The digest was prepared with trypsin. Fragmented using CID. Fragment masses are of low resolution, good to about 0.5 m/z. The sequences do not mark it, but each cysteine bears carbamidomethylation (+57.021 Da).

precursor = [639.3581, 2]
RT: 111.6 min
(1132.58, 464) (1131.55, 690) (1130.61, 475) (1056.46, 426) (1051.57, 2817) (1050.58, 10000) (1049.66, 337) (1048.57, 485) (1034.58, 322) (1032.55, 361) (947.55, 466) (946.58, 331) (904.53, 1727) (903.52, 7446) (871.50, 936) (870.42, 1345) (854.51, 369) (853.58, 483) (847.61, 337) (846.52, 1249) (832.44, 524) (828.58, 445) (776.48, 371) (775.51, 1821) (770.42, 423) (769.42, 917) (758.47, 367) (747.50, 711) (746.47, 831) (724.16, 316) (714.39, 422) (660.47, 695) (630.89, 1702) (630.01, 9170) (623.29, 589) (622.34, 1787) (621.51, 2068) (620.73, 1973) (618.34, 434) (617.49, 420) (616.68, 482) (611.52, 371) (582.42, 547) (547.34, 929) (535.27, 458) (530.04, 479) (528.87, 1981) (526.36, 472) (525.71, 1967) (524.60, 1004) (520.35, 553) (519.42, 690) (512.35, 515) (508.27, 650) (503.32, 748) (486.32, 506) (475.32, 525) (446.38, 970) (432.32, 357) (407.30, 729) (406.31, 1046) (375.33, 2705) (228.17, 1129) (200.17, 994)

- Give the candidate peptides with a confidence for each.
  NLFGADLTTVVK, probability 99%

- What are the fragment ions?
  {"a2": 200.17, "b2": 228.17, "b3": 375.33, "b4": 432.32, "y4": 446.38, "a5": 475.32, "b5-NH3": 486.32, "b5": 503.32, "y10++": 525.71, "y5": 547.34, "y11++": 582.42, "b6": 618.34, "parent-H2O++": 630.01, "y6": 660.47, "b7-NH3": 714.39, "y7-NH3": 758.47, "y7": 775.51, "y7 13C": 776.48, "y8-H2O": 828.58, "b8": 832.44, "y8": 846.52, "y8 13C": 847.61, "y9": 903.52, "y9 13C": 904.53, "b10": 1032.55, "y10": 1050.58, "y10 13C": 1051.57, "b11": 1131.55, "b11 13C": 1132.58}

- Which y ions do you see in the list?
  y4, y5, y6, y7, y8, y9, y10 and y11.

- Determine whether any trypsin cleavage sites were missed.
  No, none.

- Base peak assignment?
  m/z 1050.58 corresponds to y10, i.e. the last 10 residues (FGADLTTVVK), charge 1+.

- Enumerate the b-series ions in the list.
  b2, b3, b4, b5, b6, b8, b10 and b11.